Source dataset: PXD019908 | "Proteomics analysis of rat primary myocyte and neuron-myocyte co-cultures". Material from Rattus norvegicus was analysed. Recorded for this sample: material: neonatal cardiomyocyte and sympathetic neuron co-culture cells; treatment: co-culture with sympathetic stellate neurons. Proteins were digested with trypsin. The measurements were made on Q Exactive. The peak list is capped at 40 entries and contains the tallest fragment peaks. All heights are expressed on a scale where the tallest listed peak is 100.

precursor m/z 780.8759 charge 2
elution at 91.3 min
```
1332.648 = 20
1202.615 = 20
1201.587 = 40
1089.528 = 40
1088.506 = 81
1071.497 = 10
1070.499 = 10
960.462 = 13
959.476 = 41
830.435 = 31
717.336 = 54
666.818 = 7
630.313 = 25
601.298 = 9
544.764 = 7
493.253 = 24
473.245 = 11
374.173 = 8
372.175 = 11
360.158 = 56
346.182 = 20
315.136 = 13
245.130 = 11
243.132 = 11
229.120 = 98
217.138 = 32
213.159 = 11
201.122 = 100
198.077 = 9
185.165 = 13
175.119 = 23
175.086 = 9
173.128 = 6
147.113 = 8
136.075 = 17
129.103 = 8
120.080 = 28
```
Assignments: 175.119 y1 +R | 346.182 y3 +GN | 493.253 y4 +F | 630.313 y5 +H | 717.336 y6 +S | 830.435 y7 +L | 959.476 y8 +E | 1088.506 y9 +E | 544.764 y9++ | 1201.587 y10 +I | 601.298 y10++ | 1332.648 y11 +M | 666.818 y11++ | 229.120 b2 +DI | 360.158 b3 +M | 473.245 b4 +I | 1070.499 y9-H2O | 1071.497 y9-NH3 | 201.122 a2 | 217.138 int(IM-CO) | 243.132 int(IE) | 245.130 int(IM) | 372.175 int(IEE) | 374.173 int(MIE) | 120.080 imm F
Ranking: {"DIMIEELSHFGNR": "confident"}
Modifications: none
Elemental formula: C67H105N19O22S
Calculated mass: 1559.7402 Da
Bonds covered: 10 of 12
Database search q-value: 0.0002
Protein's organism: Rattus norvegicus
Precursor neutral mass: 1559.737 Da
Order not shown by the fragments: D1-I2, G11-N12